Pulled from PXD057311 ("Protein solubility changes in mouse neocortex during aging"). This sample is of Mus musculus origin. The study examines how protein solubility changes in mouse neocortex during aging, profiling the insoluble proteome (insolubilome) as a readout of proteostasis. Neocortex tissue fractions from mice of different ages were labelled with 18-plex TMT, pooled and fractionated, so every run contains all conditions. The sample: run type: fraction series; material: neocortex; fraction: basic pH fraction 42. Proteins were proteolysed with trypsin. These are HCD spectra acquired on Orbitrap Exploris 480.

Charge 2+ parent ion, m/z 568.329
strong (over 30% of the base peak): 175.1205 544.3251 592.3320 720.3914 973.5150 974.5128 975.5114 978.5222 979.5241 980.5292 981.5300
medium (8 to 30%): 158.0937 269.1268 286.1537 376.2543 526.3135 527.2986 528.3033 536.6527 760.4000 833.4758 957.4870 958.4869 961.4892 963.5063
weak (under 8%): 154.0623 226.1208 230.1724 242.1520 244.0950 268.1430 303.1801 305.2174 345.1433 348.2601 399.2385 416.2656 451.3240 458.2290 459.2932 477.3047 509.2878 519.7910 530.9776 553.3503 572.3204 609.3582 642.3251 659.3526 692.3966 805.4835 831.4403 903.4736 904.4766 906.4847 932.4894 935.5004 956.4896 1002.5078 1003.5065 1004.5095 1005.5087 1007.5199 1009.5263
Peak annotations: y(1) 175.12 | y(2) 303.18 | y(3) 416.27 | y(4) 544.33 | y(5) 659.35 | y(6) 760.40 | b(1) 376.25 | b(2) 477.30 | b(3) 592.33 | b(4) 720.39 | b(5) 833.48 | y(1)-NH3 158.09 | y(2)-NH3 286.15 | y(3)-NH3 399.24 | y(4)-H2O 526.31 | y(4)-NH3 527.30 | y(5)-NH3 642.33 | b(2)-H2O 459.29 | a(1) 348.26 | a(4) 692.40 | a(5) 805.48 | internal TDQ 345.14 | internal TDQL 458.23 | tag ion 305.22
Match: [TMTpro]-ATDQLQR, probability 0.99
PTMs: a TMTpro tag on the N-terminus | Calculated mass: 1134.6318 Da | Protein match: Syntaxin-12 (Stx12, Q9ER00) | Location: 233-239 | Protein's organism: Mus musculus